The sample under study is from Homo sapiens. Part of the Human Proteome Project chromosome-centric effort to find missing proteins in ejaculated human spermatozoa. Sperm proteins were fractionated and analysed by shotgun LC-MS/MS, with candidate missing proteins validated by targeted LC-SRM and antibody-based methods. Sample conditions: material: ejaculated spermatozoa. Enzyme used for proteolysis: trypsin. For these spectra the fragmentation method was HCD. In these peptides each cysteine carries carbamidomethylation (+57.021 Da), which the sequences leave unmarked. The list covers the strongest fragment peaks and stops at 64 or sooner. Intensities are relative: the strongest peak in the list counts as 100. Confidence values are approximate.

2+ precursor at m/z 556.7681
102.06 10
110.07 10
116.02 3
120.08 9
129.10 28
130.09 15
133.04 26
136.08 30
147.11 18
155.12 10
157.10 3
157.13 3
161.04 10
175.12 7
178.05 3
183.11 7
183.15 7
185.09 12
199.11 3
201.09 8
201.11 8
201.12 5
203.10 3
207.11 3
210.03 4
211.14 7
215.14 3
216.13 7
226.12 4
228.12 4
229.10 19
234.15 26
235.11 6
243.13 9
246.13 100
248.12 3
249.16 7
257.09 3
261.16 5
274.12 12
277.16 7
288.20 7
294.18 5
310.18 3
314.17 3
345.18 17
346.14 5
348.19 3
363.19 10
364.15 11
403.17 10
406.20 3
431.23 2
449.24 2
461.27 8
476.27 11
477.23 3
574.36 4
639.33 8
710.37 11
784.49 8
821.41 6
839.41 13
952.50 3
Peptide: CLEAYLESK [99%]
Modifications: only the fixed ones | Molecular formula: C48H77N11O17S | Monoisotopic mass: 1111.5220 Da | Intensity explained: 69% | Cleavages seen: 8 of 8
Marked peaks: 102.06 -> E immonium; 129.10 -> y1-H2O+; 130.09 -> y1-NH3+; 133.04 -> a1+; 136.08 -> Y immonium; 147.11 -> y1+; 201.09 -> int(EA); 207.11 -> int(AY-CO); 215.14 -> int(LE-CO); 216.13 -> y2-H2O+; 234.15 -> y2+; 235.11 -> int(AY); 243.13 -> int(LE); 246.13 -> a2+; 249.16 -> int(YL-CO); 274.12 -> b2+; 277.16 -> int(YL); 314.17 -> int(LEA); 345.18 -> y3-H2O+; 346.14 -> int(EAY-H2O); 348.19 -> int(AYL); 363.19 -> y3+; 364.15 -> int(EAY); 403.17 -> b3+; 406.20 -> int(YLE); 476.27 -> y4+; 477.23 -> int(LEAY); 639.33 -> y5+; 710.37 -> y6+; 821.41 -> y7-H2O+; 839.41 -> y7+; 952.50 -> y8+